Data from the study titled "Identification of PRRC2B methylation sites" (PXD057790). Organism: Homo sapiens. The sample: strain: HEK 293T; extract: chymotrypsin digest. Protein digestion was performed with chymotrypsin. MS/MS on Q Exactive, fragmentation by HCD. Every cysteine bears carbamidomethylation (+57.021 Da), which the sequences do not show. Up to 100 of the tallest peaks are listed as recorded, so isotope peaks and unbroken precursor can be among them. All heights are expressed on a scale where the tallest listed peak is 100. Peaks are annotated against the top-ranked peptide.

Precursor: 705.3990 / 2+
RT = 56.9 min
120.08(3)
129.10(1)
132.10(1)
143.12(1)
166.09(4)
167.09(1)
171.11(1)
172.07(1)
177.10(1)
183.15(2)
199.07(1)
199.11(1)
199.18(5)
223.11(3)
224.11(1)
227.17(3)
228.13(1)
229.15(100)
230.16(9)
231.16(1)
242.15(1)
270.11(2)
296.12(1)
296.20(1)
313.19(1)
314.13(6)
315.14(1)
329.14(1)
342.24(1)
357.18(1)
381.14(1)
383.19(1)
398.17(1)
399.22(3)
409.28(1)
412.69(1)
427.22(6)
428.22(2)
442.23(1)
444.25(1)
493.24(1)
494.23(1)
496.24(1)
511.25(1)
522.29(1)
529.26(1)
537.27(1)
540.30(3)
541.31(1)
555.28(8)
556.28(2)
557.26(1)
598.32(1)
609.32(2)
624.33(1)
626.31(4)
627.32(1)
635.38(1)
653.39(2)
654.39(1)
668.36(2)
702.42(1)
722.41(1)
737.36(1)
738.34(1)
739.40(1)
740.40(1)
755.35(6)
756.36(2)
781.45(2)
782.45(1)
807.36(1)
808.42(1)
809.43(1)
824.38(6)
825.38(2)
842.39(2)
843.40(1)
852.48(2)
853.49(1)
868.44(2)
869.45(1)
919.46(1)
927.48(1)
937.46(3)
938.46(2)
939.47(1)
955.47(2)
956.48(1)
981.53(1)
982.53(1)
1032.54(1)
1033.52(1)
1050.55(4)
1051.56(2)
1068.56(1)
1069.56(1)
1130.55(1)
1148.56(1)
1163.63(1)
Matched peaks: 132.10 (y1+ +I), 342.24 (y3+ +PL), 427.22 (b4+), 540.30 (b5+ +I), 668.36 (b6+ +Q), 739.40 (b7+ +A), 868.44 (b8+ +E), 955.47 (b9+ +S), 1068.56 (b10+ +I), 227.17 (y2-H2O+), 653.39 (y6-H2O+), 852.48 (y8-H2O+), 522.29 (b5-H2O+), 937.46 (b9-H2O+), 1050.55 (b10-H2O+), 183.15 (a2+), 399.22 (a4+), 927.48 (a9+), 428.22 (b4+ isotope), 541.31 (b5+ isotope), 654.39 (y6-H2O+ isotope), 740.40 (b7+ isotope), 853.49 (y8-H2O+ isotope), 869.45 (b8+ isotope), 938.46 (b9-H2O+ isotope), 956.48 (b9+ isotope), 1051.56 (b10-H2O+ isotope), 1069.56 (b10+ isotope)
Proposed peptides:
* LPTDIQAESIPLI, 80%
* PTDIQAESIPLIL, 5%
Different peptides fit this precursor.
Precursor neutral mass: 1408.783 Da